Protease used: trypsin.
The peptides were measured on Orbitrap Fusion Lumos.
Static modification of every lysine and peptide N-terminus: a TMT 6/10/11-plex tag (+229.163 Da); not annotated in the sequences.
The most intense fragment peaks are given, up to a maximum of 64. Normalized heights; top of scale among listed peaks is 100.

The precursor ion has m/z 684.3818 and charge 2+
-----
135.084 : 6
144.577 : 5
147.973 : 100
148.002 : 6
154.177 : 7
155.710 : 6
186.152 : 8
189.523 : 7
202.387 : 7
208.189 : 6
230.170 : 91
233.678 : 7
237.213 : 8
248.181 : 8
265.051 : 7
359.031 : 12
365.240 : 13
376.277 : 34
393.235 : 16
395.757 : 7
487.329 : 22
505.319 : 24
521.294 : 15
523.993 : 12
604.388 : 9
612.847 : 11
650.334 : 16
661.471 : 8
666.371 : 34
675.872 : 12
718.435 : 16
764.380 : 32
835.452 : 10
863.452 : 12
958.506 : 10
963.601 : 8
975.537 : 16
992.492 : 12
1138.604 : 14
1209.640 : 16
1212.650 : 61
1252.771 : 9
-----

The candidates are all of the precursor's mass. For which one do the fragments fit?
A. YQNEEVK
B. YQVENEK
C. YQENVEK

Answer: C

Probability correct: 0.99
Explained peaks: 230.170 = whole tag, 365.240 = a1, 376.277 = y1, 393.235 = b1, 505.319 = y2, 521.294 = b2, 604.388 = y3, 650.334 = b3, 675.872 = precursor-NH3^2, 718.435 = y4, 764.380 = b4, 835.452 = a5, 863.452 = b5, 958.506 = y6-NH3, 975.537 = y6, 992.492 = b6